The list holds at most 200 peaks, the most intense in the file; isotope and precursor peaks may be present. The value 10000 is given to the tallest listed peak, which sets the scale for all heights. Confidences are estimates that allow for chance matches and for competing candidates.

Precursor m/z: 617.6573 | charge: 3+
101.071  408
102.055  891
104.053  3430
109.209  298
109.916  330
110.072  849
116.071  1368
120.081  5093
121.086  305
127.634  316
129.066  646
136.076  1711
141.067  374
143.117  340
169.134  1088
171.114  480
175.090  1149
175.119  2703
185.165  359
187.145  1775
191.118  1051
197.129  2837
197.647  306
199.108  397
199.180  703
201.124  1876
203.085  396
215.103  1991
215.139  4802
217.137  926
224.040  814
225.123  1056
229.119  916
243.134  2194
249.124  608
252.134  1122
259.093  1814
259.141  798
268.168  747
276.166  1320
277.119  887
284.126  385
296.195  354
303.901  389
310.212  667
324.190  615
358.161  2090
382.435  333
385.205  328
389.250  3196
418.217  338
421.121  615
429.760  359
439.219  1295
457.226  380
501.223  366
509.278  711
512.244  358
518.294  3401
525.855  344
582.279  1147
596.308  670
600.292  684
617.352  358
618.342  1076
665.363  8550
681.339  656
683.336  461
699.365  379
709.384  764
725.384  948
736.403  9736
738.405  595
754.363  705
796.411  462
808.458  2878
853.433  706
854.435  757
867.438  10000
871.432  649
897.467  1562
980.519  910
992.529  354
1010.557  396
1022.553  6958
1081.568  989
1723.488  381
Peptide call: ELVDE(me)VATLMAFEITR - strong
Modified residues: methylation on E5 | Theoretical neutral mass: 1849.9496 Da | Cleavages seen: 13 of 15 | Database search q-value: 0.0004 | Protein's organism: Bacillus subtilis | Neutral mass: 1849.950 Da | Order taken from the database: E1-L2, V3-D4
Peak labels:
m/z 867.438: y(7)
m/z 736.403: y(6)
m/z 665.363: y(5)
m/z 120.081: imm. F
m/z 215.139: a(2)
m/z 104.053: imm. M
m/z 518.294: y(4)
m/z 389.250: y(3)
m/z 175.119: y(1)
m/z 243.134: b(2)
m/z 358.161: internal VDE(me)
m/z 215.103: internal VD
m/z 259.093: internal DE(me)
m/z 276.166: y(2)
m/z 439.219: b(4)-H2O
m/z 175.090: internal MA-CO
m/z 582.279: b(5)-H2O
m/z 225.123: b(2)-H2O
m/z 1081.568: y(9)
m/z 980.519: y(8)
m/z 102.055: a(1)
m/z 277.119: internal FE
m/z 259.141: y(2)-NH3
m/z 854.435: b(8)-H2O isotope
m/z 853.433: b(8)-H2O
m/z 600.292: b(5)
m/z 681.339: b(6)-H2O
m/z 871.432: b(8)
m/z 324.190: b(3)-H2O
m/z 249.124: internal FE-CO
m/z 171.114: internal VA
m/z 796.411: y(14)-NH3 2+
m/z 203.085: internal MA
m/z 457.226: b(4)
m/z 699.365: b(6)
m/z 143.117: internal VA-CO
m/z 121.086: imm. F isotope

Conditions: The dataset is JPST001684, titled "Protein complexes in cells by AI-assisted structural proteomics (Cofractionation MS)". Taxon: Bacillus subtilis subsp. subtilis str. 168. Conditions of this sample: strain: 168. The protease here was trypsin. Spectra were acquired on Q Exactive.